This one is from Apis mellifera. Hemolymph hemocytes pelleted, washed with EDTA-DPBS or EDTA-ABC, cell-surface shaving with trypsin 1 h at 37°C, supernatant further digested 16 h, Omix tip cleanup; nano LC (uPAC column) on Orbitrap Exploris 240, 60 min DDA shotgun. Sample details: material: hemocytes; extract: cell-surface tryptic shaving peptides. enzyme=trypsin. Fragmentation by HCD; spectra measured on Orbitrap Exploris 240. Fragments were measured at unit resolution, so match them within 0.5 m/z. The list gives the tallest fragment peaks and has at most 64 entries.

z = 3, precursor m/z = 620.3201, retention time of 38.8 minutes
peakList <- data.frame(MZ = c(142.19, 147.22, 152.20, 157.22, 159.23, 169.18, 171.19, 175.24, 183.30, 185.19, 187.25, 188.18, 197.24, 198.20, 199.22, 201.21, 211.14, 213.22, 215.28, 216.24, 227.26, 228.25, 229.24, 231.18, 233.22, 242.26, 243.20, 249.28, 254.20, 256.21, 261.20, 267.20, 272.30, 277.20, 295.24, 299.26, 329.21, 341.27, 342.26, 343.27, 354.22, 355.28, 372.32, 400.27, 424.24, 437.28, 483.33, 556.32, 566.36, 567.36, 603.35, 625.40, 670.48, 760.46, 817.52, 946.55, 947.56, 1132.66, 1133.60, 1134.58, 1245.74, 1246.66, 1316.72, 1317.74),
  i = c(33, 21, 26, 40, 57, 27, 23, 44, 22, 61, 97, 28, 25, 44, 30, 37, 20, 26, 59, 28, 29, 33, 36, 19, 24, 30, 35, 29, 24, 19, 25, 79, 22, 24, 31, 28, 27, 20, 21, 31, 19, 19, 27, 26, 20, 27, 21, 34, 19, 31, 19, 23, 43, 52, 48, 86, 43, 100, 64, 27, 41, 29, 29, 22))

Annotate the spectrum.
175.24 = y1; 437.28 = y3; 566.36 = y4; 760.46 = y6; 946.55 = y7; 1132.66 = y9; 1245.74 = y10; 1316.72 = y11; 215.28 = b2; 272.30 = b3; 157.22 = y1-H2O; 256.21 = y2-H2O; 197.24 = b2-H2O; 254.20 = b3-H2O; 341.27 = b4-H2O; 187.25 = a2; 159.23 = W immonium; 947.56 = y7 13C; 1133.60 = y9 13C; 1246.66 = y10 13C; 1317.74 = y11 13C

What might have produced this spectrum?
LTGSALAIGEWGHEYVR (99%)

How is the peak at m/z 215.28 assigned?
Peak at m/z 215.28, assigned b2: the first 2 residues (LT), charge 1+.

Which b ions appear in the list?
b2 and b3.